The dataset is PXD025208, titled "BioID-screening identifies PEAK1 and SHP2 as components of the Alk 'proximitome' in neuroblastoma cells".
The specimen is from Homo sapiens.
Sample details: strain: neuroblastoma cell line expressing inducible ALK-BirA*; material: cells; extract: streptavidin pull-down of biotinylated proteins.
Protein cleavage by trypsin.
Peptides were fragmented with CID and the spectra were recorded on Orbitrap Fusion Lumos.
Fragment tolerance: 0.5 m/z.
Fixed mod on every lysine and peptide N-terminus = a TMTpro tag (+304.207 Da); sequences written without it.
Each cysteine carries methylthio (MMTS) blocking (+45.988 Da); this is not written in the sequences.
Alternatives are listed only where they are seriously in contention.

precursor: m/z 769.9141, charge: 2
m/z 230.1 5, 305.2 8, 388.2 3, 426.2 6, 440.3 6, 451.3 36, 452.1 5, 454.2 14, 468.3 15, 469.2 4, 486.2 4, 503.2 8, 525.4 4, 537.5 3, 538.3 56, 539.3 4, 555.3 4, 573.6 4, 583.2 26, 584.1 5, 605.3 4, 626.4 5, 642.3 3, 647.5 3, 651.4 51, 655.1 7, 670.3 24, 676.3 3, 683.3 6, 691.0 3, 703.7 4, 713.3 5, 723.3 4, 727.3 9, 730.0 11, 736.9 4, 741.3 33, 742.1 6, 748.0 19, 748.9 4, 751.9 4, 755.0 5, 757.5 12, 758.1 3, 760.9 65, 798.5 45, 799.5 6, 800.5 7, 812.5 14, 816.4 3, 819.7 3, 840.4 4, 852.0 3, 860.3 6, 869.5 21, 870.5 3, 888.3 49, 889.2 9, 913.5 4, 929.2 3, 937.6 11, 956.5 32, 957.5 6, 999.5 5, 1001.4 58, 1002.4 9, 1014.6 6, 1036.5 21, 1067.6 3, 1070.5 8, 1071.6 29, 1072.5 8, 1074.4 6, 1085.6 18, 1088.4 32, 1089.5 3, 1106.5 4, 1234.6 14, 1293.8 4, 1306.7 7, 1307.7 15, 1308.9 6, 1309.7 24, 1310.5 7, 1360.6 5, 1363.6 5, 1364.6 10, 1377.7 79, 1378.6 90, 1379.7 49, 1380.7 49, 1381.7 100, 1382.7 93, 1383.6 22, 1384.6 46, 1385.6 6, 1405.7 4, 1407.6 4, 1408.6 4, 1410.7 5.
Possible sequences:
  CESAFLSK: 0.99
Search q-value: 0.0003
Residues the ladder does not order: none
Marked peaks: precursor-H2O++ = 760.9, b6 = 1001.4, y2 = 538.3, y3 = 651.4, b5 = 888.3, y4 = 798.5, y1 = 451.3, b4 = 741.3, b7 = 1088.4, y6 = 956.5, b2 = 583.2, b3 = 670.3, y5 = 869.5, y7 = 1085.6, b1 = 454.2, b5 M+1 = 889.2, b6 M+1 = 1002.4, b7-H2O = 1070.5, y4 M+1 = 799.5, b4 M+1 = 742.1, a5 = 860.3, y6 M+1 = 957.5, a4 = 713.3, b2 M+1 = 584.1, y1 M+1 = 452.1, b4-H2O = 723.3, y2 M+1 = 539.3, a2 = 555.3, y7-H2O = 1067.6, b7 M+1 = 1089.5, a3 = 642.3